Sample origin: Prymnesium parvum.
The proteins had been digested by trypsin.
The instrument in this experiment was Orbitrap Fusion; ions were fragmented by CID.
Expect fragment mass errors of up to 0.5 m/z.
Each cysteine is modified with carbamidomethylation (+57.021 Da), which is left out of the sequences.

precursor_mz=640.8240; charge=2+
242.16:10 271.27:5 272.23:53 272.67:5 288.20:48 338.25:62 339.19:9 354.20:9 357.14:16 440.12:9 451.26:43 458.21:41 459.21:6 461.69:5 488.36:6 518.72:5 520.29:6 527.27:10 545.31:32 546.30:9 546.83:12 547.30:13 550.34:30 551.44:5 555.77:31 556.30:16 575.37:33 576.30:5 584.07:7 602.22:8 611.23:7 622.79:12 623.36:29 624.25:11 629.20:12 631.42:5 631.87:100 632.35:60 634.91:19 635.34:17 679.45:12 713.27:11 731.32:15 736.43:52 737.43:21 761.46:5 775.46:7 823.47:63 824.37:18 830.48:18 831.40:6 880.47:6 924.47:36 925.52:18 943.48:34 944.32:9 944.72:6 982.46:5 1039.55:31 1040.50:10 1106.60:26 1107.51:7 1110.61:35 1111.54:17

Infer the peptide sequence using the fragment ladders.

Precursor m/z 640.8240 at 2+ works out to 1279.633 Da neutral mass.

From a start of water plus a proton (19.018), the y ions read from the C-terminal end:
y2 338.25: +319.23 = a gap, perhaps R + Y
y3 451.26: +113.01 = L/I
y4 550.34: +99.08 = V
y5 679.45: +129.11 = E
y6 736.43: +56.98 = G
y7 823.47: +87.04 = S
y8 924.47: +101.00 = T
y9 1039.55: +115.08 = D
y10 1110.61: +71.06 = A
Remainder from the last y ion to MH+: 170.03 = a gap, perhaps A + V, or G + L/I

b ladder from the N-terminus, baseline proton = 1.007:
b(n) 242.16: +241.15 = a gap, perhaps K/Q + L/I
b(n) 357.14: +114.98 = D
b(n) 458.21: +101.07 = T
b(n) 545.31: +87.10 = S
b(n) 602.22: +56.91 = G
b(n) 731.32: +129.10 = E
b(n) 830.48: +99.16 = V
b(n) 943.48: +113.00 = L/I
b(n) 1106.60: +163.12 = Y
What remains between the final b ion and the whole peptide (MH+, less water)? 156.03 = R

These steps get as far as <170.03>ADTSGEVLYR, leaving the gaps open. I and L are not distinguished.

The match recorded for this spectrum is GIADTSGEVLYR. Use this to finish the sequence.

The gap of 170.03 is GI, calculated 170.106.
The peptide's calculated mass is 1279.641 Da.

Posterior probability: 99%
Interpreted peaks: {"y2": 338.25, "y3": 451.26, "y4": 550.34, "y5": 679.45, "y6": 736.43, "y7": 823.47, "y8": 924.47, "y9": 1039.55, "y9^2": 520.29, "y10": 1110.61, "y10^2": 555.77, "b3": 242.16, "b4": 357.14, "b5": 458.21, "b6": 545.31, "b7": 602.22, "b8": 731.32, "b9": 830.48, "b10": 943.48, "b11": 1106.60, "y10-H2O^2": 546.83, "b6-H2O": 527.27, "b8-H2O": 713.27, "prec-H2O^2": 631.87, "b5 M+1": 459.21, "b6 M+1": 546.30, "y4 M+1": 551.44, "y6 M+1": 737.43, "y7 M+1": 824.37, "b9 M+1": 831.40, "b10 M+1": 944.32, "y9 M+1": 1040.50, "b11 M+1": 1107.51, "y10 M+1": 1111.54}